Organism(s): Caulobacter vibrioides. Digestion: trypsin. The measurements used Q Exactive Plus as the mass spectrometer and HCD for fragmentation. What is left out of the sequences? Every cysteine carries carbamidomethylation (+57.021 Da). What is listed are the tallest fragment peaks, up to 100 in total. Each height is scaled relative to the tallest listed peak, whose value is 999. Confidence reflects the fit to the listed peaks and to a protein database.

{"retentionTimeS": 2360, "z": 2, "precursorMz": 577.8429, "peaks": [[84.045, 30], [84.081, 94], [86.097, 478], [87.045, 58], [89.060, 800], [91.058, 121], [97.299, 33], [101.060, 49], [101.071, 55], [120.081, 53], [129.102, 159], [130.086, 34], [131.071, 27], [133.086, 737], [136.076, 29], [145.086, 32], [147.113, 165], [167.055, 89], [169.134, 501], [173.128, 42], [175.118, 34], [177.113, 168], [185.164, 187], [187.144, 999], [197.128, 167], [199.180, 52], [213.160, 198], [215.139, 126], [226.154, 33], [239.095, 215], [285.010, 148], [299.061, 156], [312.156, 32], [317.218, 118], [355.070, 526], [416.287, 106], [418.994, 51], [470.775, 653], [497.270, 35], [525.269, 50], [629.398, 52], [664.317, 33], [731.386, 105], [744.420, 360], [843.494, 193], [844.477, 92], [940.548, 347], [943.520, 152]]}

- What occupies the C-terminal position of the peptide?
  It is lysine (K).

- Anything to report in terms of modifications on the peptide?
  None to report.

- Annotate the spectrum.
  [(147.113, "y1 +K"), (317.218, "y3 +GI"), (416.287, "y4 +V"), (629.398, "y6 +NV"), (744.420, "y7 +D"), (843.494, "y8 +V"), (940.548, "y9 +P"), (470.775, "y9²⁺"), (215.139, "b2 +TI"), (129.102, "y1-H2O"), (130.086, "y1-NH3"), (197.128, "b2-H2O"), (187.144, "a2"), (312.156, "internal-PVD"), (525.269, "internal-PVDNV"), (84.081, "immonium K-NH3"), (86.097, "immonium L/I")]

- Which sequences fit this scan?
  TIPVDNVVGIK, 99%

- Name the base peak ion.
  The annotation at m/z 187.144 is a2, which stands for the first 2 residues (TI), charge 1+, minus CO.

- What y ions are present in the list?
  y1, y3, y4, y6, y7, y8 and y9.

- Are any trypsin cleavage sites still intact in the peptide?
  None were missed.

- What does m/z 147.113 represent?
  m/z 147.113 is identified as y1, representing the last residue (K), charge 1+.